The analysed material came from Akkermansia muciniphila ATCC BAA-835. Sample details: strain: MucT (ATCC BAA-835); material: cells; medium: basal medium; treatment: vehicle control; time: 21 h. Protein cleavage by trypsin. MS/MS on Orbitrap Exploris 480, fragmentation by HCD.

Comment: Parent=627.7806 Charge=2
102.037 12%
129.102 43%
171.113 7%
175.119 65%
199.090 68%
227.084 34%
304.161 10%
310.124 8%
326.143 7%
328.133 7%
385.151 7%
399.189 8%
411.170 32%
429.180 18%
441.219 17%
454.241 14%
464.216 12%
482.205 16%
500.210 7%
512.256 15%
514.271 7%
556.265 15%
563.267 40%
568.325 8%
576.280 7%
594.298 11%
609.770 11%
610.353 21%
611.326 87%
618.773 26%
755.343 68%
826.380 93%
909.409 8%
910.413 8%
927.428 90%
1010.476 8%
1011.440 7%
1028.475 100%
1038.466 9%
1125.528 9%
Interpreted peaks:
ion	m/z
y1	175.12
y2	304.16
y3	441.22
y4	512.26
y6	755.34
y7	826.38
y8	927.43
y8 2+	464.22
y9	1028.48
y10	1125.53
y10 2+	563.27
b2	227.08
b3	328.13
b4	429.18
y8-H2O	909.41
y9-NH3	1011.44
b3-H2O	310.12
b4-H2O	411.17
b5-H2O	482.21
a1	102.04
a2	199.09
precursor-H2O 2+	618.77
y8-H2O iso1	910.41
Proposed peptide: [Delta:H(2)C(2)]-CPTTAENAHER - 85%
Calculated mass: 1253.5459 Da; Error: +0.6 ppm; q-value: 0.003; Protein match: Beta-ketoacyl-[acyl-carrier-protein] synthase III (fabH, B2UPJ0); Position in protein: 213-223; Organism: Akkermansia muciniphila